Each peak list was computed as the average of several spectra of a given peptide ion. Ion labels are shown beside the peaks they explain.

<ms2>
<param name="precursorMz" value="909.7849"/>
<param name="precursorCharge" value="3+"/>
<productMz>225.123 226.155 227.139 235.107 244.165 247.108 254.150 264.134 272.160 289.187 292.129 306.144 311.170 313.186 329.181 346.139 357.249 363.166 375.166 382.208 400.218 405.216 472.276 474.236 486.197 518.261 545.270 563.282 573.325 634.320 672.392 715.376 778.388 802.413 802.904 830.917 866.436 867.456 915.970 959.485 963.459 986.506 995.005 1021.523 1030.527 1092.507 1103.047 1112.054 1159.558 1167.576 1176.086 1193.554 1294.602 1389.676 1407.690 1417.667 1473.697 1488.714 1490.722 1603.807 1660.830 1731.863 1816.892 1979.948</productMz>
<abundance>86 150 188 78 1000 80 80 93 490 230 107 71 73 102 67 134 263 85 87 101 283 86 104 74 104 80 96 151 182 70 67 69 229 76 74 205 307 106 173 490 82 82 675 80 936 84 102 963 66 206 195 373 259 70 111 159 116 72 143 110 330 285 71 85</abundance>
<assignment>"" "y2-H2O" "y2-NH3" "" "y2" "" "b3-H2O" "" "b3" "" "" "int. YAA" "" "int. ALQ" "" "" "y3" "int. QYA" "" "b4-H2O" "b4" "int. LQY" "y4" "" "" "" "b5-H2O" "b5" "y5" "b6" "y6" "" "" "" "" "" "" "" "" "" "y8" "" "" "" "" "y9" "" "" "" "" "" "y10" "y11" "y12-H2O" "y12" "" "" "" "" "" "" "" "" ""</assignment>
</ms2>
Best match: SALQYAAS(cam)VAGLMITTECM(cam)VTDLPK (almost certain)
Modifications: carbamidomethylation on S8 and carbamidomethylation on M19 | Chemical formula: C117H195N29O39S3 | Monoisotopic mass: 2726.3329 Da | Matched intensity: 37% | Cleavages seen: 14 of 24 | Protein's organism: Escherichia coli | Order not fixed by the main ion series: S1-L3, A7-M13, C18-M19, P24-K25

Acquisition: The sample is from Escherichia coli. MS2 fragmentation method: HCD.